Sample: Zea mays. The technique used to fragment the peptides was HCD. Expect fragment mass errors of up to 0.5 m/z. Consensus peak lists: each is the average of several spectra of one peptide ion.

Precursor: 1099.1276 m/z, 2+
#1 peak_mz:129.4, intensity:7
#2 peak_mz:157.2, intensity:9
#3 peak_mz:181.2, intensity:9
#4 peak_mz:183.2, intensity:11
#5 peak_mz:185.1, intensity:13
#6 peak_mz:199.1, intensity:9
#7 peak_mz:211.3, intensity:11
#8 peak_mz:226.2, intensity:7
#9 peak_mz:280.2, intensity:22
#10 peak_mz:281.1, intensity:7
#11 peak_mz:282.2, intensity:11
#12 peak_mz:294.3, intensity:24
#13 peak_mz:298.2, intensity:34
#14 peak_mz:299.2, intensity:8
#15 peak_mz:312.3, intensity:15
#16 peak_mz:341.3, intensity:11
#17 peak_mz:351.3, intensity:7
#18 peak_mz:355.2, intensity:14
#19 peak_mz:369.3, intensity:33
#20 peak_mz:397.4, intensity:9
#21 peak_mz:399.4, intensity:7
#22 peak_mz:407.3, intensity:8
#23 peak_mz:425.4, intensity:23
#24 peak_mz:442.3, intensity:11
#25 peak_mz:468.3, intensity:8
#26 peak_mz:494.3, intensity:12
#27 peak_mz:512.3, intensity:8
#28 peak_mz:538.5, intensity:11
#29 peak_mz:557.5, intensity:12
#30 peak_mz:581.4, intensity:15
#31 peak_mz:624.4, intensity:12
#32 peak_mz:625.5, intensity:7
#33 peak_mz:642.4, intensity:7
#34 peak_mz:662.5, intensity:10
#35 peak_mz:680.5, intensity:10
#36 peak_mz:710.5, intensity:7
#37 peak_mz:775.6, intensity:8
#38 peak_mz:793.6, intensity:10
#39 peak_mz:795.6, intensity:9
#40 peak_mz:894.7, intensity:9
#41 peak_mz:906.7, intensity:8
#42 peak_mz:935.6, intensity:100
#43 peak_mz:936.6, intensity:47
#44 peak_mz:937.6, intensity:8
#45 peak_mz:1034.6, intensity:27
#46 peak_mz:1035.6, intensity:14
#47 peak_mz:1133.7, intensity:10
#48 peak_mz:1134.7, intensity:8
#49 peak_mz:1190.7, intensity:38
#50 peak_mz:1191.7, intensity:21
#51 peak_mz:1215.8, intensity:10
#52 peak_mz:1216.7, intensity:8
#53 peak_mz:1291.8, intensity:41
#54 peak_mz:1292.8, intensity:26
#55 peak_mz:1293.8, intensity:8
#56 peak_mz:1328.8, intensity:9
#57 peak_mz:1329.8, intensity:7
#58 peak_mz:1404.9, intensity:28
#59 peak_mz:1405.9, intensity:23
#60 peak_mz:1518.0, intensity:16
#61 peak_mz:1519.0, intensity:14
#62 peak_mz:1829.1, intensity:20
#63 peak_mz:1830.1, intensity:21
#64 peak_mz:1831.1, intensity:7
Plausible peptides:
1. SPLAPTLLLTGVVPQESSIFK (confidence 0.99)
Molecular formula: C102H169N23O30 | Intensity explained: 70% | Bonds covered: 15 of 20
Assigned peaks: 157.2 a2; 185.1 b2; 280.2 b3-H2O; 294.3 y2; 298.2 b3; 341.3 a4; 351.3 b4-H2O; 369.3 b4; 407.3 y3; 494.3 y4; 581.4 y5; 662.5 b7-H2O; 680.5 b7; 710.5 y6; 775.6 b8-H2O; 793.6 b8; 906.7 b9; 935.6 y8; 936.6 y8 M+1; 1034.6 y9; 1035.6 y9 M+1; 1133.7 y10; 1134.7 y10 M+1; 1190.7 y11; 1191.7 y11 M+1; 1291.8 y12; 1292.8 y12 M+1; 1404.9 y13; 1405.9 y13 M+1; 1518.0 y14; 1519.0 y14 M+1; 1829.1 y17; 1830.1 y17 M+1